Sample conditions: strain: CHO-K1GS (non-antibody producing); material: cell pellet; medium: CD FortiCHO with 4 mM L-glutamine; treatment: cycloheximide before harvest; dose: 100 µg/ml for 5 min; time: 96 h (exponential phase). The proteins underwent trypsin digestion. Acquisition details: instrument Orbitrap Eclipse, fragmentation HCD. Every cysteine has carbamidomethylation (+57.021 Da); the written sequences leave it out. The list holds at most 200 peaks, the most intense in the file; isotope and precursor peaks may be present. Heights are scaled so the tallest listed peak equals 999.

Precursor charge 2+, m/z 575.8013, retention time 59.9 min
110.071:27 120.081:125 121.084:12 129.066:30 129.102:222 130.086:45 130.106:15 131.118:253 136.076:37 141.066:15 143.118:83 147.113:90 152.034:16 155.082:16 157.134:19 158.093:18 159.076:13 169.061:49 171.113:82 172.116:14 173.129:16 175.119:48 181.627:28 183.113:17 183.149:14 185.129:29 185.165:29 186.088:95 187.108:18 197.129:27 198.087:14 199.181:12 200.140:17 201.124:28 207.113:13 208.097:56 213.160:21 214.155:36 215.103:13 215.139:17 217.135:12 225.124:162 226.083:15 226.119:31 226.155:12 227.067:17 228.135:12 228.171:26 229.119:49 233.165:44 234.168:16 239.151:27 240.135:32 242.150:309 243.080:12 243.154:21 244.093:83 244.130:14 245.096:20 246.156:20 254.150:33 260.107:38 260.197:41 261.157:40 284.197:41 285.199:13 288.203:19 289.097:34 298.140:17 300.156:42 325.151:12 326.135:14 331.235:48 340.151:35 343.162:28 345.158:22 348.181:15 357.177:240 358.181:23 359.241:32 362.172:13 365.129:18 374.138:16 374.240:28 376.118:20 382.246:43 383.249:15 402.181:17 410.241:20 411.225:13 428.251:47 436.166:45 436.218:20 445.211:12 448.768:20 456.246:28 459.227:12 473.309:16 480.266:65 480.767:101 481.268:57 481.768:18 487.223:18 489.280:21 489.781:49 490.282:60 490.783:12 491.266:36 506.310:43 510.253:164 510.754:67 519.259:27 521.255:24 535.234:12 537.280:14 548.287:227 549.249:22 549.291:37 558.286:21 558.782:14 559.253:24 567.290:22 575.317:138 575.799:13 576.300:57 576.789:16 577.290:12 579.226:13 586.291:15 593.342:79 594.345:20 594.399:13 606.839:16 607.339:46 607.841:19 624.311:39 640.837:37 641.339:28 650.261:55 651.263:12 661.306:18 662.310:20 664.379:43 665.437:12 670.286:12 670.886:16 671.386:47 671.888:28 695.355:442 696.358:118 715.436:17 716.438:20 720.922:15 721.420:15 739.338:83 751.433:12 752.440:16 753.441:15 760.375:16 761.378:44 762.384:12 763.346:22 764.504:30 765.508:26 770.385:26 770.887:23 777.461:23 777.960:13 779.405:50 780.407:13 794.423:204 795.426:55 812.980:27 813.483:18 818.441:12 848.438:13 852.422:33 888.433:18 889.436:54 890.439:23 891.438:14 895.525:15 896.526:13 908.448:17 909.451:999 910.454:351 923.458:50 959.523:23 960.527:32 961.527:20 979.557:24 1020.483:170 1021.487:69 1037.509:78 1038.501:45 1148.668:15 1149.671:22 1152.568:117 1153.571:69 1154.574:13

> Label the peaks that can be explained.
y(1)+ +K = 147.113, y(2)+ +I = 260.197, y(3)+ +A = 331.235, y(4)+ +C = 491.266, y(5)+ +G = 548.287, y(6)+ +F = 695.355, y(6)++ = 348.181, y(7)+ +V = 794.423, y(8)+ +D = 909.451, y(9)+ +Q = 1037.509, y(9)++ = 519.259, b(2)+ +LQ = 242.150, b(3)+ +D = 357.177, b(4)+ +V = 456.246, y(1)-H2O+ = 129.102, y(1)-NH3+ = 130.086, y(9)-NH3+ = 1020.483, y(9)-H2O++ = 510.253, b(2)-NH3+ = 225.124, b(3)-NH3+ = 340.151, b(5)-NH3+ = 586.291, a(2)+ = 214.155, a(4)+ = 428.251, prec-NH3++ = 567.290, prec++ = 575.799, internal-AI-CO = 157.134, internal-AI = 185.129, internal-DV-CO = 187.108, internal-DV = 215.103, internal-QD = 244.093, internal-GCA = 289.097, internal-QDV = 343.162, internal-CAI = 345.158, internal-DVF = 362.172, internal-FGC = 365.129, internal-GCAI = 402.181, internal-FGCA = 436.166, F immonium = 120.081, F immonium iso1 = 121.084, y(1)-H2O+ iso1 = 130.106, b(2)+ iso1 = 243.154, internal-QD iso1 = 245.096, b(3)+ iso1 = 358.181, y(9)-H2O++ iso1 = 510.754, y(5)+ iso1 = 549.291, y(6)+ iso1 = 696.358, y(7)+ iso1 = 795.426, y(8)+ iso1 = 910.454, y(9)-NH3+ iso1 = 1021.487

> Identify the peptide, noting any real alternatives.
LQDVFGCAIK [99%]
Probable second peptide in the scan: GQMQKPFEDASFALR [z=3] - y(1)+ = 175.119, b(2)+ = 186.088, y(2)+ = 288.203, y(3)+ = 359.241, y(4)+ = 506.310, y(5)+ = 593.342, y(6)+ = 664.379, y(7)+ = 779.405, y(8)+ = 908.448, y(10)+ = 1152.568